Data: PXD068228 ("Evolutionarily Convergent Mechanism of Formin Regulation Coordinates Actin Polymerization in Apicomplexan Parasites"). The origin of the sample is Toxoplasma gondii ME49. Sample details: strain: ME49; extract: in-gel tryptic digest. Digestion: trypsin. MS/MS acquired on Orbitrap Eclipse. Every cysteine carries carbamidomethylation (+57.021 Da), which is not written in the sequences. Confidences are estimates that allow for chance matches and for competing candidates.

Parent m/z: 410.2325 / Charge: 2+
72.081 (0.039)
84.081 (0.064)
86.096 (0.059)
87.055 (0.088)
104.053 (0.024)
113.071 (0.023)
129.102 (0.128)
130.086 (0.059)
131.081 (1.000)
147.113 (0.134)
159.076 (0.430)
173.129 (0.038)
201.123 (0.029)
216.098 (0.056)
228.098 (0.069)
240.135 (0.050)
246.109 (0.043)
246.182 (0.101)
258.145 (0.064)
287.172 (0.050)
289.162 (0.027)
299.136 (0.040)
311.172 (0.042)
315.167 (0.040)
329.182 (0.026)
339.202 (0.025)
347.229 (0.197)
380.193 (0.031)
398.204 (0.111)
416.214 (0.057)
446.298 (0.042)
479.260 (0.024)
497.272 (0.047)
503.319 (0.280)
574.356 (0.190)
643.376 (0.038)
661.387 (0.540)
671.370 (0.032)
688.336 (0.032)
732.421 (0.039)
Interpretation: SASAGVTVK (99%)
Modifications: none | Formula: C34H62N10O13 | Calculated monoisotopic mass: 818.4498 Da | Precursor mass error: +0.8 ppm | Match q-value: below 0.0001 | Taxon: Toxoplasma gondii | Precursor neutral mass: 818.450 Da | Order taken from the database: none
Ions assigned:
131.081 → a(2)
661.387 → y(7)
159.076 → b(2)
503.319 → y(5)
347.229 → y(3)
574.356 → y(6)
147.113 → y(1)
129.102 → y(1)-H2O
246.182 → y(2)
228.098 → b(3)-H2O
84.081 → K-NH3 immonium
258.145 → GVT internal
130.086 → y(1)-NH3
216.098 → SAG internal
240.135 → GVT-H2O internal
246.109 → b(3)
446.298 → y(4)
315.167 → SAGV internal
299.136 → b(4)-H2O
732.421 → y(8)
72.081 → V immonium
173.129 → VT-CO internal
643.376 → y(7)-H2O
201.123 → VT internal
329.182 → AGVT internal